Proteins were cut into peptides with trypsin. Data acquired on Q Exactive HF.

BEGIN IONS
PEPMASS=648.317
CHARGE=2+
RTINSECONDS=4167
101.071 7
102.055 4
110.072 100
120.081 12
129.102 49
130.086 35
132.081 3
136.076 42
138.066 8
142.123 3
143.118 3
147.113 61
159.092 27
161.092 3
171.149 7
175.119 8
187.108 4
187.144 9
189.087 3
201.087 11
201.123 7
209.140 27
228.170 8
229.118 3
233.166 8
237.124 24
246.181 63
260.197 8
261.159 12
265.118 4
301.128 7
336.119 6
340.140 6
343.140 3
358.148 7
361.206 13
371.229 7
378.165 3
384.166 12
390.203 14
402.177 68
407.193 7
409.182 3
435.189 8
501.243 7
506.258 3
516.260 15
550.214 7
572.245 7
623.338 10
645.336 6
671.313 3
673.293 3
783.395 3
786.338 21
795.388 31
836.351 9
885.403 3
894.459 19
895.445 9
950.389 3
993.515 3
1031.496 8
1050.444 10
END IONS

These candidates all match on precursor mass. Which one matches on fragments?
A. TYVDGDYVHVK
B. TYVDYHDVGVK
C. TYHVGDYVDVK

Candidate C, TYHVGDYVDVK.

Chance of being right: 99%
Annotated peaks: {"immonium H": 110.072, "y1-H2O": 129.102, "y1-NH3": 130.086, "immonium Y": 136.076, "y1": 147.113, "y2-H2O": 228.170, "a2": 237.124, "y2": 246.181, "b2": 265.118, "YH internal": 301.128, "GDY internal": 336.119, "y3": 361.206, "DYV internal": 378.165, "b3-H2O": 384.166, "b3": 402.177, "HVGD internal": 409.182, "VGDY internal": 435.189, "b4": 501.243, "y9++": 516.260, "y5": 623.338, "b6": 673.293, "y7": 795.388, "b7": 836.351, "y8": 894.459, "b9": 1050.444}